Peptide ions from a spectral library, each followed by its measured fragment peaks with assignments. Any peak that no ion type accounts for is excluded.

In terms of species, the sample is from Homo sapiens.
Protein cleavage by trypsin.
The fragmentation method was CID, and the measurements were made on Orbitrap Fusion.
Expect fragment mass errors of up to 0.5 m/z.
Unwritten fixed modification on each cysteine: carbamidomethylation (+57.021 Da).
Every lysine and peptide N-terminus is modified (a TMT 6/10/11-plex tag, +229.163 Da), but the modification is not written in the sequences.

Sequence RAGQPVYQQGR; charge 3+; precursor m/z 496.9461
* 321.7(279) = b4^2+
* 360.2(149) = y3
* 370.3(253) = b5^2+
* 419.8(529) = b6^2+
* 424.2(215) = y7^2+
* 488.3(999) = y4
* 489.2(196) = y4 isotope
* 491.1(599) = parent-H2O^3+
* 501.5(104) = b7^2+
* 514.3(147) = b3
* 565.4(258) = b8^2+
* 629.6(213) = b9^2+
* 651.3(759) = y5
* 652.3(251) = y5 isotope
* 838.5(108) = b6
* 847.5(276) = y7
Confidence in the match: 99%

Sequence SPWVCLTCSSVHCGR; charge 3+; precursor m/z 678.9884
* 392.2(273) = y3
* 529.2(309) = y4
* 532.1(150) = y9^2+
* 537.2(188) = b7^2+
* 600.3(388) = b3
* 661.1(999) = b9^2+
* 668.9(370) = y11^2+
* 672.9(145) = parent-H2O^3+
* 699.4(239) = b4
* 802.3(208) = y7 or y13-H2O^2+
* 962.5(221) = y8
* 972.5(154) = b6
* 1336.5(130) = y11
Confidence in the match: 99%